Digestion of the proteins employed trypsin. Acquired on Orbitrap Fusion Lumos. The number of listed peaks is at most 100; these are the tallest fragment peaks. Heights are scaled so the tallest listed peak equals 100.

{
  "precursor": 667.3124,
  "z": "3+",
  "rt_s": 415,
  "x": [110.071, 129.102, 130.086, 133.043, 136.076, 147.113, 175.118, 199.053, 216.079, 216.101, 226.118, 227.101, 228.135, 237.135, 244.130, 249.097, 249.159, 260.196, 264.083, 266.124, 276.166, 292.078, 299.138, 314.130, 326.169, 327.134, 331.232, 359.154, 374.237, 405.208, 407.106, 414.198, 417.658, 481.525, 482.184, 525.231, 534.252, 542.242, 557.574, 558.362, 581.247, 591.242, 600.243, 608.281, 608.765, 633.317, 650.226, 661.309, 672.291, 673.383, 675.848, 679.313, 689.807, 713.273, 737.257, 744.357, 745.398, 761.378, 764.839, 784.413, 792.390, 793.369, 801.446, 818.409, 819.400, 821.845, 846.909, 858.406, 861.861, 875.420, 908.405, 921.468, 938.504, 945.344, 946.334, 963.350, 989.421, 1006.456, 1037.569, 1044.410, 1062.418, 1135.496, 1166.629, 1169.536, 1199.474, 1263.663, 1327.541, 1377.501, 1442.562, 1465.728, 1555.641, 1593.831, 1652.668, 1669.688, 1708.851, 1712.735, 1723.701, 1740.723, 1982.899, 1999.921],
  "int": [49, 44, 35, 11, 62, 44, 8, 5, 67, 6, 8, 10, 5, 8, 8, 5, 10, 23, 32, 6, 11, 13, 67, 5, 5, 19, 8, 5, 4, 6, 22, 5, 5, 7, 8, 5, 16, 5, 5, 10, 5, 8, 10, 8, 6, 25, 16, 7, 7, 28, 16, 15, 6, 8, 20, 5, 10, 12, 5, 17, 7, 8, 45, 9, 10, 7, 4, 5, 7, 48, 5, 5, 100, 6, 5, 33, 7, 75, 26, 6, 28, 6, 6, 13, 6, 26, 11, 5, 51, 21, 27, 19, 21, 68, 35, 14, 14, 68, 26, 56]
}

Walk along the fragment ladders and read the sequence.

A precursor at m/z 667.3124 with charge 3+ means a neutral mass of 1998.915 Da.

The y series goes from the C-terminus, and its starting value is water plus a proton (19.018):
y1 147.113: +128.095 = K
y2 260.196: +113.083 = L/I
y3 331.232: +71.036 = A
y5 558.362: +227.130 = tentatively A + R, or L/I + N, or Q + V, order unknown
y6 673.383: +115.021 = D
y7 801.446: +128.063 = Q
y8 938.504: +137.058 = H
y9 1037.569: +99.065 = V
y10 1166.629: +129.060 = E
y11 1263.663: +97.034 = P
y13 1465.728: +202.065 = tentatively A + M, or D + S, order unknown
y14 1593.831: +128.103 = K
y15 1708.851: +115.020 = D
From the last y ion to the intact peptide (MH+): 291.07 = tentatively C(+57.02) + M, order unknown

b ladder (N-terminus first), start = proton (1.007):
b2 292.078: +291.071 = tentatively C(+57.02) + M, order unknown
b3 407.106: +115.028 = D
b5 650.226: +243.120 = tentatively D + K, or G + W, or R + S, order unknown
b6 737.257: +87.031 = S
b8 963.350: +226.093 = tentatively E + P, order unknown
b9 1062.418: +99.068 = V
b10 1199.474: +137.056 = H
b11 1327.541: +128.067 = Q
b12 1442.562: +115.021 = D
b13 1555.641: +113.079 = L/I
b14 1669.688: +114.047 = N
b15 1740.723: +71.035 = A
From the end of the b ladder to the whole peptide (MH+, less water): 241.19 = tentatively K + L/I, order unknown

Given the precursor mass, the b ion at 650.226 and the y ion at 1465.728 break bonds that are 115.02 apart: D

Sequence with mass gaps: [291.071 Da]DKDSPEVHQDLNALK. Each L may be isoleucine.

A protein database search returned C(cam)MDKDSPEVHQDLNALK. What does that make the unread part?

291.071: C(cam)M, 291.071 by calculation
Its calculated mass is 1998.914 Da, and the precursor gives 1998.915.

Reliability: secure
Fragment matches: y_1 at 147.113; y_2 at 260.196; y_3 at 331.232; y_5 at 558.362; y_6 at 673.383; y_7 at 801.446; y_8 at 938.504; y_9 at 1037.569; y_10 at 1166.629; y_11 at 1263.663; y_12^2 at 675.848; y_13 at 1465.728; y_14 at 1593.831; y_15 at 1708.851; b_2 at 292.078; b_3 at 407.106; b_5 at 650.226; b_6 at 737.257; b_7^2 at 417.658; b_8 at 963.350; b_8^2 at 482.184; b_9 at 1062.418; b_10 at 1199.474; b_10^2 at 600.243; b_11 at 1327.541; b_12 at 1442.562; b_13 at 1555.641; b_14 at 1669.688; b_15 at 1740.723; y_1-18 at 129.102; y_1-17 at 130.086; y_7-17 at 784.413; y_8-17 at 921.468; b_8-18 at 945.344; b_8-17 at 946.334; b_9-18 at 1044.410; b_10-18^2 at 591.242; b_12-17^2 at 713.273; b_14-17 at 1652.668; b_15-17 at 1723.701; b_15-18^2 at 861.861; a_1 at 133.043; a_2 at 264.083; a_15 at 1712.735; parent-18^3 at 661.309; parent at 1999.921; PE internal at 227.101; LN internal at 228.135; VH internal at 237.135; DK internal at 244.130; HQ internal at 266.124; PEV internal at 326.169; DKD internal at 359.154; DLNA internal at 414.198; imm(H) at 110.071